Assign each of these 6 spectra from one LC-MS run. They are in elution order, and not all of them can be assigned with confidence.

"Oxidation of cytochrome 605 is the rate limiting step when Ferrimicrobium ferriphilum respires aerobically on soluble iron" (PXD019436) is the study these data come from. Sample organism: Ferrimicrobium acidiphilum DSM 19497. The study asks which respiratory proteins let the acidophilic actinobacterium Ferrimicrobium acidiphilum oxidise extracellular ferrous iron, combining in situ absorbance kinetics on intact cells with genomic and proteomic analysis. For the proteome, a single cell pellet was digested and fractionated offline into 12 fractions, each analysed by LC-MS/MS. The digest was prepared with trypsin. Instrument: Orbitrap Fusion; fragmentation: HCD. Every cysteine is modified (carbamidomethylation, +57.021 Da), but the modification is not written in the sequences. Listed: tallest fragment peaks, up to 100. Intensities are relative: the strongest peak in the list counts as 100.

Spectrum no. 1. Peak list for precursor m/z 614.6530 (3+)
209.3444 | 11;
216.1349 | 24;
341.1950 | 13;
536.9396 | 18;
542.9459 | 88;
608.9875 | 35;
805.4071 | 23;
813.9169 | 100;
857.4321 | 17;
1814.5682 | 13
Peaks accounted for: b2 216.13 | y3 341.20 | y15 3+ 542.95 | p-NH3 3+ 608.99 | y15-NH3 2+ 805.41 | y15 2+ 813.92
Putative peptide: SKPHLNIGTMGHIDHGK
Confidence: about even
Competing matches: none in contention

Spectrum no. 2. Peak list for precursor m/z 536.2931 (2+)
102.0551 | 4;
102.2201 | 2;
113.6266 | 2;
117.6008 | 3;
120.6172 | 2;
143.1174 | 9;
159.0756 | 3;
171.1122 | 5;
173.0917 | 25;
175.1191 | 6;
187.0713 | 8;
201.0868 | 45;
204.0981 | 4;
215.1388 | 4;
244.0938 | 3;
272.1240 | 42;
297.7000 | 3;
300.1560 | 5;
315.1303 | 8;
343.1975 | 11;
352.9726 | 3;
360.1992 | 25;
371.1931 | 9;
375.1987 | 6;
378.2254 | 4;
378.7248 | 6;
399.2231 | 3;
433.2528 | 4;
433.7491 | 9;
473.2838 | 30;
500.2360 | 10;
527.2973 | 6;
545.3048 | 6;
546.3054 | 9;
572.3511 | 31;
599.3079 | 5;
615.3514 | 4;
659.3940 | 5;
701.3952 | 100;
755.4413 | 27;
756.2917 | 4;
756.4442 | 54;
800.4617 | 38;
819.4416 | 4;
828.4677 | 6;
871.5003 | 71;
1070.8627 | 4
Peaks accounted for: imm. E 102.06 | int AV-CO 143.12 | int AV 171.11 | a2 173.09 | y1 175.12 | b2 201.09 | b3 272.12 | int EAV 300.16 | a4 343.20 | y3 360.20 | b4 371.19 | int AVEV 399.22 | y4 473.28 | b5 500.24 | y5 572.35 | b6 599.31 | y6 701.40 | y7 800.46 | y8 871.50
Putative peptide: AEAVEVLGQR
Confidence: almost certain
Competing matches: none in contention
Modifications: none | Bond coverage: 7 of 9

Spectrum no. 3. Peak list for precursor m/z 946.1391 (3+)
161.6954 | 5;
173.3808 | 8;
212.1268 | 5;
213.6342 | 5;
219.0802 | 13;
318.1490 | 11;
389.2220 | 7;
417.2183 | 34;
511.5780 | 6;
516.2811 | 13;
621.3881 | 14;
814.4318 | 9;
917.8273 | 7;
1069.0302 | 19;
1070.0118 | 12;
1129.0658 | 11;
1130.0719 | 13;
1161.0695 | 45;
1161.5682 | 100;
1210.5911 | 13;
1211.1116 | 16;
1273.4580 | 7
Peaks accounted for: b2 219.08 | b3 318.15 | a4 389.22 | b4 417.22 | b5 516.28 | y5 621.39 | y19 2+ 1069.03 | y21-CH4SO 2+ 1129.07 | y21 2+ 1161.07 | y21 2+ isotope 1161.57 | y22 2+ 1210.59
Putative peptide: AM(+15.99)VVVPSPM(+15.99)GGDYTVYSSTQIPHVLR
Confidence: about even
Competing matches: none in contention

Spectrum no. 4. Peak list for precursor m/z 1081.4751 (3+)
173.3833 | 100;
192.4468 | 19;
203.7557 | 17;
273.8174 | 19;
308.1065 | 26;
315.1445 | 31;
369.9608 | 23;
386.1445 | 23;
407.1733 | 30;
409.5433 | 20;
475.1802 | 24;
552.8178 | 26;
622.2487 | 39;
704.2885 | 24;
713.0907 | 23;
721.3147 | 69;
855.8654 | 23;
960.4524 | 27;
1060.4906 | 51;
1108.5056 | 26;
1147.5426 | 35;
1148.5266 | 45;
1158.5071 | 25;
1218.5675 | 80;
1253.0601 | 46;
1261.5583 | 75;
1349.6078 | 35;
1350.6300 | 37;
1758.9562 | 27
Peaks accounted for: int CF 308.11 | b2 315.14 | int CFV 407.17 | b3 475.18 | b4 622.25 | b5-NH3 704.29 | b5 721.31 | y9 1060.49 | y10 1147.54 | y11 1218.57 | y25-NH3 2+ 1253.06 | y25 2+ 1261.56 | y12 1349.61
Putative peptide: WQCFVPCGAGFLNGNGGAMASTGYMAGFWK
Confidence: highly likely
Competing matches: none in contention
Modifications: only the fixed ones | Bond coverage: 8 of 29

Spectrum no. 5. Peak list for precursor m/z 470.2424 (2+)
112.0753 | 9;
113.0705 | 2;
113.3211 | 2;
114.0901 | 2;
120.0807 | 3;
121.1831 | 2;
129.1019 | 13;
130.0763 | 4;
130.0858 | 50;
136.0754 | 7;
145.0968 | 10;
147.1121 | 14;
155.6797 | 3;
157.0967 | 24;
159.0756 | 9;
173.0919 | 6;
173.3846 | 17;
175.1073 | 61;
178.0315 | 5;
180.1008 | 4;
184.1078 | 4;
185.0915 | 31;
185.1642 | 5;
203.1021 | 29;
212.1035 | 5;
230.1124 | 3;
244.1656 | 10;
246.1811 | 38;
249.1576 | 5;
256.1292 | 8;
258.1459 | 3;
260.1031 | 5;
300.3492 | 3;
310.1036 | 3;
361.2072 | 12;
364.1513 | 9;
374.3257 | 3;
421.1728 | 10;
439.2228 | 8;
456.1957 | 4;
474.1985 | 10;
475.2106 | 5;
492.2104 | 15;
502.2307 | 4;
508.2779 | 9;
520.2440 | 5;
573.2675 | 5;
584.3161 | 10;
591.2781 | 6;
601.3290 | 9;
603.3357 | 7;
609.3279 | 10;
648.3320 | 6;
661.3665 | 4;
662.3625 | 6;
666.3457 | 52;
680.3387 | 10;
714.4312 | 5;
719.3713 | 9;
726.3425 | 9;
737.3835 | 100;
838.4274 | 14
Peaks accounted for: imm. F 120.08 | y1-H2O 129.10 | y1-NH3 130.09 | int TA-CO 145.10 | y1 147.11 | int GT 159.08 | int TA 173.09 | a2 175.11 | b2-H2O 185.09 | b2 203.10 | int TAG-H2O 212.10 | int TAG 230.11 | y2 246.18 | b3-H2O 256.13 | y3 361.21 | int TFD 364.15 | int GTFD 421.17 | y4 508.28 | y5 609.33 | y6-H2O 648.33 | y6 666.35 | y7-H2O 719.37 | y7 737.38 | y8 838.43
Putative peptide: TTAGTFDVK
Confidence: almost certain
Competing matches: none in contention
Modifications: none | Bond coverage: 8 of 8

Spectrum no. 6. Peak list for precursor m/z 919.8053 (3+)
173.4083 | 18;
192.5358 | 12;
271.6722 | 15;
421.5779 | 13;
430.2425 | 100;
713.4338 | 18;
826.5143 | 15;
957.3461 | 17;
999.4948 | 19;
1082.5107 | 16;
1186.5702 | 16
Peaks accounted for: y4 430.24 | y7 713.43 | y8 826.51 | b10 999.49
Putative peptide: SCTPAQVALAWLFAQGDDIVAIPGTR
Confidence: about even
Competing matches: none in contention